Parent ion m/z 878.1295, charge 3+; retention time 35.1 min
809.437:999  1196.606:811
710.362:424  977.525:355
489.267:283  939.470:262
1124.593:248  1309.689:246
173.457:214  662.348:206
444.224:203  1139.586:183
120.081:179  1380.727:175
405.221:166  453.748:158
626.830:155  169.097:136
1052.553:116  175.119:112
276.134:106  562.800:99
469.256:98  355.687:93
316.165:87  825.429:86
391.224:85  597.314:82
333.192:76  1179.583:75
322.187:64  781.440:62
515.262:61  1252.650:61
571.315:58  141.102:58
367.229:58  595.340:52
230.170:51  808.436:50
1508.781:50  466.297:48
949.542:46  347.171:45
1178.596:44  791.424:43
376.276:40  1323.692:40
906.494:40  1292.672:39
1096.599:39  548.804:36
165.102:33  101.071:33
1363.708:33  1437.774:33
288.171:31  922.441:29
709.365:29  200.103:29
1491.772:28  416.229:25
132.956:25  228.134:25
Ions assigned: 175.119 y1 +R; 322.187 y2 +F; 469.256 y3 +F; 597.314 y4 +Q; 825.429 y6 +DL; 939.470 y7 +N; 1052.553 y8 +L; 1139.586 y9 +S; 1196.606 y10 +G; 1309.689 y11 +L; 1380.727 y12 +A; 1508.781 y13 +Q; 367.229 b1 +(tmt)-H; 466.297 b2 +V; 595.340 b3 +E; 710.362 b4 +D; 355.687 b4++; 809.437 b5 +V; 405.221 b5++; 906.494 b6 +P; 453.748 b6++; 977.525 b7 +A; 489.267 b7++; 1124.593 b8 +F; 562.800 b8++; 1252.650 b9 +Q; 626.830 b9++; 1323.692 b10 +A; 662.348 b10++; 922.441 y7-NH3; 1178.596 y10-H2O; 1179.583 y10-NH3; 1292.672 y11-NH3; 1363.708 y12-NH3; 1491.772 y13-NH3; 791.424 b5-H2O; 781.440 a5; 1096.599 a8; 141.102 int(PA-CO); 169.097 int(PA); 200.103 int(QA); 228.134 int(LN); 276.134 int(FQ); 316.165 int(PAF); 347.171 int(AFQ); 444.224 int(PAFQ); 515.262 int(PAFQA); 101.071 imm. Q; 120.081 imm. F; 230.170 tag ion
Suggested sequence: (tmt)-HVEDVPAFQALGSLNDLQFFR
Chance of being right: 99%
PTMs: a TMT 6/10/11-plex tag on the N-terminus; Formula: C118[13C]4H183N30[15N]O34; Theoretical neutral mass: 2631.3648 Da; Mass error: +0.7 ppm; Cleavages seen: 19 of 20; Species: Homo sapiens; Precursor neutral mass: 2631.367 Da

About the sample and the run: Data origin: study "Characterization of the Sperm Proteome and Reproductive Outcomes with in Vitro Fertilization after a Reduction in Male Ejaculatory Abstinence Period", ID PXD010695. The material is from Homo sapiens. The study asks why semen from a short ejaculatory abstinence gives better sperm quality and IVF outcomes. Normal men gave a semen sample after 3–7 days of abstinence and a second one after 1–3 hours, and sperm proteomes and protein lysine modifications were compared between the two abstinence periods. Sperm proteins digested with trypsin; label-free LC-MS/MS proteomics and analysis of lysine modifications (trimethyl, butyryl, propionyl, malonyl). Experimental condition: material: sperm from semen; clinical group: normal. Enzymatic digestion was performed using trypsin. The instrument in this experiment was Orbitrap Fusion; ions were fragmented by HCD.